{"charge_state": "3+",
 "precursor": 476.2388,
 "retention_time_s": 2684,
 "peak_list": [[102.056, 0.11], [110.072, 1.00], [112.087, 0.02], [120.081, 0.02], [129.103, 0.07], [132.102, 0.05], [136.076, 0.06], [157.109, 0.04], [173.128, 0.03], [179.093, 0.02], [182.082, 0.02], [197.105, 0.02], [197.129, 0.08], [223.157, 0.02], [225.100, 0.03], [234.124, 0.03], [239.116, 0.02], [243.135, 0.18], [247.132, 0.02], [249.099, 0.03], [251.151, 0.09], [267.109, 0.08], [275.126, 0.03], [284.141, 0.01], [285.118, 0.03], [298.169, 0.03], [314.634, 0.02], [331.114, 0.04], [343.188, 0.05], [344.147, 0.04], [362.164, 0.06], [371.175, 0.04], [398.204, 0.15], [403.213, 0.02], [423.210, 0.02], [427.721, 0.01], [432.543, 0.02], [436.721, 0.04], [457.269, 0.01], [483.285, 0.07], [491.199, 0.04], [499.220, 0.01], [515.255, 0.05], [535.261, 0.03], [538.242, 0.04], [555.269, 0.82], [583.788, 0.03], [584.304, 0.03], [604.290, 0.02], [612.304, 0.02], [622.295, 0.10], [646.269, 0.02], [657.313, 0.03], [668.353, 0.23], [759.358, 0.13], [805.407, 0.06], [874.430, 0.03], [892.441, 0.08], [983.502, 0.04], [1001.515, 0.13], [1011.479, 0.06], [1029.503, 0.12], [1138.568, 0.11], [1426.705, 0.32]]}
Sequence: RWPDLHSHHEL
Confidence: 99%
PTMs: none | Monoisotopic mass: 1425.6902 Da | Mass error: +3.1 ppm | Matched intensity: 79% | Observed mass: 1425.695 Da | Order not shown by the fragments: R1-W2, P3-D4
Fragment matches: 132.102 = y1, 398.204 = y3, 535.261 = y4, 622.295 = y5, 759.358 = y6, 436.721 = y7²⁺, 343.188 = b2, 555.269 = b4, 668.353 = b5, 805.407 = b6, 403.213 = b6²⁺, 892.441 = b7, 1029.503 = b8, 515.255 = b8²⁺, 583.788 = b9²⁺, 243.135 = y2-H2O, 604.290 = y5-H2O, 371.175 = y6-H2O²⁺, 427.721 = y7-H2O²⁺, 423.210 = b3-NH3, 538.242 = b4-NH3, 874.430 = b7-H2O, 1426.705 = parent, 197.105 = HS-CO internal, 223.157 = LH-CO internal, 225.100 = HS internal, 239.116 = HE-CO internal, 247.132 = HH-CO internal, 249.099 = HE-H2O internal, 251.151 = LH internal, 267.109 = HE internal, 275.126 = HH internal, 284.141 = WP internal, 491.199 = SHHE internal, 499.220 = HSHH internal, 102.056 = Imm-E, 110.072 = Imm-H, 112.087 = Imm-R-NH3

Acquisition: Biological source: Homo sapiens. Peptides analyzed as is, no protease digest. The data come from orbitrap.